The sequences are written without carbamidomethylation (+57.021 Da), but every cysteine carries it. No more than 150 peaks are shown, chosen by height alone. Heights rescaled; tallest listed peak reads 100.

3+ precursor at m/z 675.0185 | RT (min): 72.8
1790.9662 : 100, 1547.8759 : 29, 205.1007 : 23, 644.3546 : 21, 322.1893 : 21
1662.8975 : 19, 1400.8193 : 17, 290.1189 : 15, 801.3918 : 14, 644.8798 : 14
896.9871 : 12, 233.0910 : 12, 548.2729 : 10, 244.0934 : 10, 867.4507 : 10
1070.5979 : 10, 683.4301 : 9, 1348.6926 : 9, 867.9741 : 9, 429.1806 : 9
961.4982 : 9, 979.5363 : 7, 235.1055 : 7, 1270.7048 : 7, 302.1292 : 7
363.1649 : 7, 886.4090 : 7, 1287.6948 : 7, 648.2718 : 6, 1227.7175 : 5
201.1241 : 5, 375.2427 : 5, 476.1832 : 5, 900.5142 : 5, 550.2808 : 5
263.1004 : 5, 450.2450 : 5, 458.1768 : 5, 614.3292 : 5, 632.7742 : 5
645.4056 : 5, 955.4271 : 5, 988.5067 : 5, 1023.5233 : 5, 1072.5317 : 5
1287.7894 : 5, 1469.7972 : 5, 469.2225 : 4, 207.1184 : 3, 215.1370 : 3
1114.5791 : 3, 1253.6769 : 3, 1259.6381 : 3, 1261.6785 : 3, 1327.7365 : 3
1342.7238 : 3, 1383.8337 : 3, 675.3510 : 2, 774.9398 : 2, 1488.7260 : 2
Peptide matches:
1) TMGADFISLGLVGGRPEFR (high)
Mods: none
Elemental formula: C90H143N25O26S
Monoisotopic mass: 2022.0357 Da
Mass error: -1.0 ppm
Matched intensity: 61%
Cleavages seen: 9 of 18
Order taken from the database: S8-R15, P16-E17, F18-R19
Ions assigned:
- 322.1893: y2
- 548.2729: y4
- 1287.6948: y12
- 644.3546: y12 2+
- 1400.8193: y13
- 1547.8759: y14
- 1662.8975: y15
- 1790.9662: y17
- 961.4982: y18 2+
- 233.0910: b2
- 290.1189: b3
- 476.1832: b5
- 801.3918: y7-NH3
- 450.2450: y8-H2O 2+
- 1070.5979: y10-NH3
- 1270.7048: y12-NH3
- 458.1768: b5-H2O
- 205.1007: a2
- 201.1241: int IS
- 244.0934: int GAD

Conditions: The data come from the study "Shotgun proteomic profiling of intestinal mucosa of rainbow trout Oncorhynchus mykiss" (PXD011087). Taxon: Oncorhynchus mykiss. Recorded for this sample: material: posterior intestinal mucosa; treatment: mock exposure (sterile tryptic soya broth); time: 3 days post exposure; extract: FASP tryptic digest. Enzymatic digestion was performed using trypsin. Which instrument? TripleTOF 5600.